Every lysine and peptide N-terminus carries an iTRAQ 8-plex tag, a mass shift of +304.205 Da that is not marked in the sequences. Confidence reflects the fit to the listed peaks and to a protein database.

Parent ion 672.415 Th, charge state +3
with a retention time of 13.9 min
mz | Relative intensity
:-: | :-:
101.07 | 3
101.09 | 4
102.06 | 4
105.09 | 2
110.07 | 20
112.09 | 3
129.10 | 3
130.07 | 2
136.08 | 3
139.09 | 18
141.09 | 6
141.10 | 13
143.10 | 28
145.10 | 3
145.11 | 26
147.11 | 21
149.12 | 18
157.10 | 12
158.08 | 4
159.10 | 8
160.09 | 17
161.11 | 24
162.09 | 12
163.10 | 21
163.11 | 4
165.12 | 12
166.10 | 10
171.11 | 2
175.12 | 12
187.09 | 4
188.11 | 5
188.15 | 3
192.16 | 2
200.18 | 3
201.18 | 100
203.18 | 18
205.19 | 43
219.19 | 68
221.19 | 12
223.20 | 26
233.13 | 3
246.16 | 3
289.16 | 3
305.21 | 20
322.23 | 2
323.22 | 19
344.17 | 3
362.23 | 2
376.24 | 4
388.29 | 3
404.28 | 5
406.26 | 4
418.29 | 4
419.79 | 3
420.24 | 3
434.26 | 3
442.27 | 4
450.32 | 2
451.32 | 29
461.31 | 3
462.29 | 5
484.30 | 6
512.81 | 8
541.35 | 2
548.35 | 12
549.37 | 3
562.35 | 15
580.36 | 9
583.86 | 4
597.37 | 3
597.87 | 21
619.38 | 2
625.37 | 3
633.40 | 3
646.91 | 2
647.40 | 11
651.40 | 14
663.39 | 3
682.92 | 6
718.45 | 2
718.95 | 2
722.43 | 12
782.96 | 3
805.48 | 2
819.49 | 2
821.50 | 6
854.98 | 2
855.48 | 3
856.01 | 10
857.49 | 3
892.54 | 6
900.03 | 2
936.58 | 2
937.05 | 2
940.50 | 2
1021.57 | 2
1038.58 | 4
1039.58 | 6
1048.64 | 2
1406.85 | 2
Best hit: TKEGVAVAAEK (confidence 0.99)
Intensity explained: 20% | Bonds covered: 10 of 10 | Order not fixed by the main ion series: none
Interpreted peaks:
102.06  imm E
305.21  whole tag
406.26  b1
419.79  b2^2
451.32  y1
484.30  b3^2
512.81  b4^2
562.35  b5^2
580.36  y2
597.87  b6^2
647.40  b7^2
651.40  y3
682.92  b8^2
718.45  b9^2
718.95  b9^2 13C
722.43  y4
782.96  b10^2
805.48  y10^2
821.50  y5
892.54  y6
1048.64  y8

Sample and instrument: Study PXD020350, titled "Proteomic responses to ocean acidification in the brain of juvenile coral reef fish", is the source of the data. Source species: Acanthochromis polyacanthus. The sample: material: whole brain; time: juvenile, 5 weeks old; extract: protein, tryptic peptides, SCX fractionated; mixed channels: control and elevated CO2 (short-term, long-term, inter-generational) for sensitive and tolerant parental phenotypes. The proteins had been digested by trypsin. Mass spectrometer used: Q Exactive HF.